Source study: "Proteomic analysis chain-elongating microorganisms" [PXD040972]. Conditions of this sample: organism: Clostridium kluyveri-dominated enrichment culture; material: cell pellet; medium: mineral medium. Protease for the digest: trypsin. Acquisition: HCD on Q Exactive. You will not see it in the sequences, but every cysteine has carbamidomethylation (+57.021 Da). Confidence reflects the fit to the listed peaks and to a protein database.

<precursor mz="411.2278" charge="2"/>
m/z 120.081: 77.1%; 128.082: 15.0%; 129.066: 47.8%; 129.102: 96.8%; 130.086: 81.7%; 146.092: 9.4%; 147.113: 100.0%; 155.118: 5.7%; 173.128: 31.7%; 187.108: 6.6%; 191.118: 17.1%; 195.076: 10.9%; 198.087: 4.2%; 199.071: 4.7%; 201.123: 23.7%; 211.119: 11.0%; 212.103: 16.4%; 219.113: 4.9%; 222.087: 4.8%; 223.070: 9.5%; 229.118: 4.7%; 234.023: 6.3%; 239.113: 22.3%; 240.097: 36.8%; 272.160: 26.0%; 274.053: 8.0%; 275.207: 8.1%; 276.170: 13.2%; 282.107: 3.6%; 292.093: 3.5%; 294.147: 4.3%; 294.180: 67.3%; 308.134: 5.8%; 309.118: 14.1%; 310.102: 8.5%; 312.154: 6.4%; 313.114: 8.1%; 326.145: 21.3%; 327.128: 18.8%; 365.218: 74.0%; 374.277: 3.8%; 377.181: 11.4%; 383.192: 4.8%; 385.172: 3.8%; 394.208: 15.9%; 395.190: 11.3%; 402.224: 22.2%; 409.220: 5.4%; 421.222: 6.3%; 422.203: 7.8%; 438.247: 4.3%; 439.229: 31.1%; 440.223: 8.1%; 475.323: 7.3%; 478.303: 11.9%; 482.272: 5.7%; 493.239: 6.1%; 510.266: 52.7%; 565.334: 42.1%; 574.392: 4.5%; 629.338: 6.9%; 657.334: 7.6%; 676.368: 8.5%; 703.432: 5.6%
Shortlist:
1) QQSIAFK (99%)
PTMs: none; Formula: C37H60N10O11; Calculated monoisotopic mass: 820.4443 Da; Intensity explained: 72%; Backbone bonds with an ion: 5 of 6; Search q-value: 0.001; Residues the ladder does not order: none
Fragment matches:
m/z 147.113: y1
m/z 294.180: y2
m/z 365.218: y3
m/z 478.303: y4
m/z 565.334: y5
m/z 129.102: y1-H2O
m/z 130.086: y1-NH3
m/z 276.170: y2-H2O
m/z 676.368: y6-NH3
m/z 239.113: b2-H2O
m/z 240.097: b2-NH3
m/z 326.145: b3-H2O
m/z 327.128: b3-NH3
m/z 439.229: b4-H2O
m/z 510.266: b5-H2O
m/z 657.334: b6-H2O
m/z 402.224: precursor-H2O++
m/z 173.128: internal SI-CO
m/z 191.118: internal AF-CO
m/z 201.123: internal SI
m/z 219.113: internal AF
m/z 272.160: internal SIA
m/z 120.081: imm F